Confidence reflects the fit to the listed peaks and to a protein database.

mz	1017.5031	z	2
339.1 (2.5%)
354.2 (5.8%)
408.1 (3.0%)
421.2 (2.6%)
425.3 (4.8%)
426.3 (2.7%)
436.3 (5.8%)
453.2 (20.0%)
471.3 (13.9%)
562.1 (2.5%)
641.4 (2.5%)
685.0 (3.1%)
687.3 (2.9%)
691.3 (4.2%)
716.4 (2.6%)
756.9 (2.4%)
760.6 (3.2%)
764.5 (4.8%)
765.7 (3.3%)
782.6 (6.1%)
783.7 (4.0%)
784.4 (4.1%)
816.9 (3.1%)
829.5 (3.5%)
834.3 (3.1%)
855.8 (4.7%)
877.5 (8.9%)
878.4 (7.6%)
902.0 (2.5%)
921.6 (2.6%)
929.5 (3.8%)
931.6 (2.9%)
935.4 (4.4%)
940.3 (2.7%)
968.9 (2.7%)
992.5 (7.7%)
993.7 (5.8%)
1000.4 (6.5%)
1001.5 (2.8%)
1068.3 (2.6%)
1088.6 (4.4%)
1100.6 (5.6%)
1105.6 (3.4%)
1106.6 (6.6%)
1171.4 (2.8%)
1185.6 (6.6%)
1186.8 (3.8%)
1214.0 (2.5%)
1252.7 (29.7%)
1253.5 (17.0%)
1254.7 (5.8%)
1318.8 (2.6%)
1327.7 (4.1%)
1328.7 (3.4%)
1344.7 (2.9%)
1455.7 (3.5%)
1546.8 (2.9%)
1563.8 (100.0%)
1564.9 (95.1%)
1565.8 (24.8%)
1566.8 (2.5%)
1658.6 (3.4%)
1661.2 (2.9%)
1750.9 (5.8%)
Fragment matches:
691.3 y6
877.5 y8
992.5 y9
1105.6 y10
1252.7 y11
1563.8 y14
471.3 b5
929.5 b9
1088.6 y10-NH3
1546.8 y14-NH3
354.2 b4-H2O
453.2 b5-H2O
764.5 b8-H2O
1455.7 b14-NH3
641.4 a7
1253.5 y11 13C
1564.9 y14 13C
Ranked matches:
1. GVQSVPTIFLDGEEWGSGR (0.90)
Modifications: none
Calculated mass: 2032.9854 Da
Error: +3.1 ppm
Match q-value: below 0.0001
Order taken from the database: G1-V5, P6-I8, G12-E13, E14-R19

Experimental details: Sample source (organism): Cutibacterium granulosum DSM 20700. Protease for the digest: trypsin. MS2 spectra: CID, acquired on Orbitrap Fusion Lumos. Fragments were measured at unit resolution, so match them within 0.5 m/z.